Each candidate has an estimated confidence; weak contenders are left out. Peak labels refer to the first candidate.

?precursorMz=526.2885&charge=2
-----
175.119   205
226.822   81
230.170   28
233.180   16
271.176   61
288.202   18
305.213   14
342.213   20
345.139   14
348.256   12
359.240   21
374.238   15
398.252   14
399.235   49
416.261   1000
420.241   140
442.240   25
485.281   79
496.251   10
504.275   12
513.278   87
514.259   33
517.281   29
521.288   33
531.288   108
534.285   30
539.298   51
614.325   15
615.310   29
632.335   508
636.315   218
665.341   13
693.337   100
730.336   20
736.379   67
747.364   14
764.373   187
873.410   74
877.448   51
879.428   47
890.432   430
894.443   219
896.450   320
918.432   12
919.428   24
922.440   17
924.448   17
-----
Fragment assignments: y1 175.12, y2 288.20, y3 359.24, y4 416.26, y5 531.29, y6 632.34, b1 420.24, b2 521.29, b3 636.32, b4 693.34, b5 764.37, b6 877.45, y2-NH3 271.18, y3-NH3 342.21, y4-H2O 398.25, y4-NH3 399.24, y5-NH3 514.26, y6-H2O 614.33, y6-NH3 615.31, a4 665.34, a5 736.38, p-H2O++ 517.28, int(TN[Deamidated]GA) 345.14, whole tag 305.21
Possible sequences:
- [TMTpro]-DTN[Deamidated]GALR 99%
Modifications: a TMTpro tag on the N-terminus and deamidation on N3; Molecular formula: C37[13C]7H75N11[15N]2O16; Theoretical neutral mass: 1050.5630 Da; Explained intensity: 64%; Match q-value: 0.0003; Neutral mass: 1050.562 Da; Stretches of unproven order: none

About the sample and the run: Cleavage enzyme: trypsin. Instrument of acquisition: Orbitrap Fusion Lumos.